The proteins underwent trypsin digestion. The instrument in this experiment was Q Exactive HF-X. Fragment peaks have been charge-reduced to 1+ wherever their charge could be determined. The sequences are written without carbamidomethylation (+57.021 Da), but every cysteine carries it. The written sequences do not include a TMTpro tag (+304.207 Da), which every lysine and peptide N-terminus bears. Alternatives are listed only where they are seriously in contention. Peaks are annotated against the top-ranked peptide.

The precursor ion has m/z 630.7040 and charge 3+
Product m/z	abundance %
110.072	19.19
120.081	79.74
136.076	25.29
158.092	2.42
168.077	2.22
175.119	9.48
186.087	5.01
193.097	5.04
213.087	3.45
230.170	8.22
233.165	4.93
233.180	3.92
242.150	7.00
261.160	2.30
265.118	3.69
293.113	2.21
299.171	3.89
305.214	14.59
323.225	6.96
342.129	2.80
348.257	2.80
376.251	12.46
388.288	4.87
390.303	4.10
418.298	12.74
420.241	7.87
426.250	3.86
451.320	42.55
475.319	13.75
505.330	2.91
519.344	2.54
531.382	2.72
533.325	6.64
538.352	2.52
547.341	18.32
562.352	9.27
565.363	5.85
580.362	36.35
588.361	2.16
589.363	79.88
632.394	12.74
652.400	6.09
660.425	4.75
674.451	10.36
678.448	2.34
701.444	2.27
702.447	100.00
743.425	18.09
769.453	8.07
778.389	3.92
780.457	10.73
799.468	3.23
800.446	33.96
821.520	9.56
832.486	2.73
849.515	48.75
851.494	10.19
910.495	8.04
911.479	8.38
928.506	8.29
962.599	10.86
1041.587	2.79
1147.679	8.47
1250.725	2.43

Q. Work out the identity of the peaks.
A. 702.447: b(4) | 589.363: b(3) | 120.081: immonium F | 849.515: b(5) | 451.320: y(1) | 580.362: y(2) | 800.446: y(4) | 136.076: immonium Y | 743.425: y(3) | 305.214: whole tag | 475.319: b(2) | 376.251: b(1) | 962.599: b(6) | 674.451: a(4) | 821.520: a(5) | 562.352: y(2)-H2O | 1147.679: b(8) | 911.479: y(5)-NH3 | 928.506: y(5) | 910.495: y(5)-H2O | 242.150: LQ internal | 186.087: QG internal | 233.165: LF-CO internal | 299.171: LQG internal | 265.118: YE-CO internal | 348.257: a(1) | 1041.587: y(6) | 832.486: b(5)-NH3 | 158.092: QG-CO internal | 261.160: LF internal | 293.113: YE internal

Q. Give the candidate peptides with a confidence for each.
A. AVNLFLQGYEK
Probability: 99%